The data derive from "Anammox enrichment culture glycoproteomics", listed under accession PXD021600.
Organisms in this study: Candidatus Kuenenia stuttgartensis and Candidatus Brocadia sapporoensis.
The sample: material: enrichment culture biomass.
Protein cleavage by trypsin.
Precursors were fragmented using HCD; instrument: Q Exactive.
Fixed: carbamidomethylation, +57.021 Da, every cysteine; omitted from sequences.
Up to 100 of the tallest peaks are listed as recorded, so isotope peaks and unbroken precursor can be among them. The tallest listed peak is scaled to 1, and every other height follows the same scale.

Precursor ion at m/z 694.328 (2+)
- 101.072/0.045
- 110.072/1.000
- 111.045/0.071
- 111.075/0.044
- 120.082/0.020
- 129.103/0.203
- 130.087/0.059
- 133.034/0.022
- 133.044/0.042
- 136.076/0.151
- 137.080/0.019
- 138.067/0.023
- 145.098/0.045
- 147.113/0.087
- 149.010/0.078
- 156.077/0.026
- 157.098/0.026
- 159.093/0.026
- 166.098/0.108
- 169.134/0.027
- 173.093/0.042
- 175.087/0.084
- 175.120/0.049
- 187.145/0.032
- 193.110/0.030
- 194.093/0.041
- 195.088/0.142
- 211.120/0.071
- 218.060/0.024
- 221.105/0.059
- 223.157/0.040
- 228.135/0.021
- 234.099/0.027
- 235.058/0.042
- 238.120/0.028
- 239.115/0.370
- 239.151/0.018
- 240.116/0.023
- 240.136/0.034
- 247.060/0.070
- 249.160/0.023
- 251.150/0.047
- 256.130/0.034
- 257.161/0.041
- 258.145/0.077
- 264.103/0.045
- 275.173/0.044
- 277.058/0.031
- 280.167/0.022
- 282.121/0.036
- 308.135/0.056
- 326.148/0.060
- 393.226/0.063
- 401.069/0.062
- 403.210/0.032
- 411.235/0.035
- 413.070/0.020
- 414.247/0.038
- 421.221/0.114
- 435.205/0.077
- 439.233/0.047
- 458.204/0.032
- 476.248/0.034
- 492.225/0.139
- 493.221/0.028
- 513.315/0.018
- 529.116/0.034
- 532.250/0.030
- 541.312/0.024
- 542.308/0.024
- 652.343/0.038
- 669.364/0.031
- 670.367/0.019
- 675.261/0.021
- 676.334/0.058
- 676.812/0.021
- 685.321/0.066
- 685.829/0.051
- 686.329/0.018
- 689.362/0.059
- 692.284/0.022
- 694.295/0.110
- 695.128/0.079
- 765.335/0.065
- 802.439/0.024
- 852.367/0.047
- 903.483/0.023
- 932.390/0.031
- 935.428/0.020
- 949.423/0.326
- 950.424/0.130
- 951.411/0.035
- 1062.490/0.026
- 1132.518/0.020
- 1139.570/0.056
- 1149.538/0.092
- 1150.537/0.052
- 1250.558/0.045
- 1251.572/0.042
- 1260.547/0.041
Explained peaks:
imm Q: 101.072
imm H: 110.072
imm H isotope: 111.075
y1-H2O: 129.103
y1-NH3: 130.087
imm C(cam): 133.044
y1: 147.113
imm W: 159.093
a2: 211.120
int. GC: 218.060
b2-H2O: 221.105
int. PSA-H2O: 238.120
b2: 239.115
b2 isotope: 240.116
int. PSA: 256.130
y2-H2O: 257.161
y2-NH3: 258.145
y2: 275.173
b3-H2O: 308.135
b3: 326.148
a4: 411.235
b4-H2O: 421.221
y3: 435.205
b4: 439.233
int. PSAW[Oxidation]: 458.204
y4: 492.225
int. PSAW[Oxidation]GC: 675.261
b7-H2O: 676.334
precursor-H2O(2+): 685.321
y6: 765.335
y7: 852.367
y8-NH3: 932.390
b9-H2O: 935.428
y8: 949.423
y8 isotope: 950.424
y9: 1062.490
y10-NH3: 1132.518
y10: 1149.538
y10 isotope: 1150.537
Putative IDs:
1. HTSLPSAW[Oxidation]GCQK - leaning
Observed mass: 1386.641 Da